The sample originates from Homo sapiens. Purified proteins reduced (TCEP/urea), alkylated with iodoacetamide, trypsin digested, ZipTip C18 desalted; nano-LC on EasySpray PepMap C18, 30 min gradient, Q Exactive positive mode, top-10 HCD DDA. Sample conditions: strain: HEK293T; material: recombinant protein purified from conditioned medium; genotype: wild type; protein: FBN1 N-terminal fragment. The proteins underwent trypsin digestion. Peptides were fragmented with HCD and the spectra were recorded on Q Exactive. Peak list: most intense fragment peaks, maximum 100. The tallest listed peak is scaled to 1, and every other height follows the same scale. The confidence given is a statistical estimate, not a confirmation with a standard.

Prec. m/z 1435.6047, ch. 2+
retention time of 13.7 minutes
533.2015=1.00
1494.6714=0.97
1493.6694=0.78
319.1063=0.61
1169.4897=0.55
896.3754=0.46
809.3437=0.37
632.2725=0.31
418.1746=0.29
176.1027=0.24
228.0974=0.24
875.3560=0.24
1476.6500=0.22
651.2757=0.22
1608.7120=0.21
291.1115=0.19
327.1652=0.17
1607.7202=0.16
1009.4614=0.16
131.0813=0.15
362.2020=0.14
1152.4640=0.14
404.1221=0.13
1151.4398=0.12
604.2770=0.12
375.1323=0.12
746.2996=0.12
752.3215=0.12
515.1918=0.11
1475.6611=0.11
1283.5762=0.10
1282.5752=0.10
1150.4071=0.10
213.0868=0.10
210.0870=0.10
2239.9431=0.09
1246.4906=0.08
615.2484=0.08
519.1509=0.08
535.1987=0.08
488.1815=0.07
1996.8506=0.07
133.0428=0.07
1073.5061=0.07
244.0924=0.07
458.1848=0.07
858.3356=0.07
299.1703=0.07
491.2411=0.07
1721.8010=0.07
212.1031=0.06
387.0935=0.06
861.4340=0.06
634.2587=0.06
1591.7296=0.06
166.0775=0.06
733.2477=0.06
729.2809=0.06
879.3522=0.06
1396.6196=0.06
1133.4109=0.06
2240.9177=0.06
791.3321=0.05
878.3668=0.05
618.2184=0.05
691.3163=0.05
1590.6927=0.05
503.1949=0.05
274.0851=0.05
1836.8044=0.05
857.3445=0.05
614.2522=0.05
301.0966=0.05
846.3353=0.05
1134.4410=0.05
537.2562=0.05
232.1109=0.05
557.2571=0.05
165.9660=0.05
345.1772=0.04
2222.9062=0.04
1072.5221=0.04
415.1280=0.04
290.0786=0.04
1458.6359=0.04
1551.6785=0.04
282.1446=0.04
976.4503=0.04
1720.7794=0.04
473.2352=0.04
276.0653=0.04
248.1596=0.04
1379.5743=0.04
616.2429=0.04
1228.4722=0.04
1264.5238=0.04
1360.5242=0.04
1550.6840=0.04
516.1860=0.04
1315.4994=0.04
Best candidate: (+57.02)-TC(+57.02)VDVNEC(+57.02)DLNPNIC(+57.02)LSGTC(+57.02)ENTK
ID confidence: fairly high, 90%
Formula: C112H184N34O46S4 | Calculated mass: 2869.1987 Da | Matched intensity: 73% | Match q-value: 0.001 | Organism: Homo sapiens | Residues whose order the peaks leave open: T1-C2, N6-E7, C8-D9, T23-K24
Ion assignments: a1 at 131.0813, immonium C(cam) at 133.0428, int. NP at 212.1031, int. NE at 244.0924, y2 at 248.1596, int. C(+57.02)D at 276.0653, int. EC(+57.02) at 290.0786, a2 at 291.1115, b2-H2O at 301.0966, b2 at 319.1063, y3-NH3 at 345.1772, y3 at 362.2020, int. C(+57.02)VD at 375.1323, int. NEC(+57.02) at 404.1221, b3 at 418.1746, int. DVNE at 458.1848, y4-H2O at 473.2352, y4 at 491.2411, b4-H2O at 515.1918, int. NEC(+57.02)D at 519.1509, b4 at 533.2015, a5 at 604.2770, b5 at 632.2725, y5 at 651.2757, b6-NH3 at 729.2809, y6 at 752.3215, y7-H2O at 791.3321, y7 at 809.3437, b7-H2O at 857.3445, b7-NH3 at 858.3356, b7 at 875.3560, y8-H2O at 878.3668, y8-NH3 at 879.3522, y8 at 896.3754, y9 at 1009.4614, b9 at 1150.4071, y10-NH3 at 1152.4640, y10 at 1169.4897, y11 at 1282.5752, y11 13C at 1283.5762, y12 at 1396.6196, y13-H2O at 1475.6611, y13-NH3 at 1476.6500, y13 at 1493.6694, y13 13C at 1494.6714, y14-NH3 at 1590.6927, y14 at 1607.7202, y14 13C at 1608.7120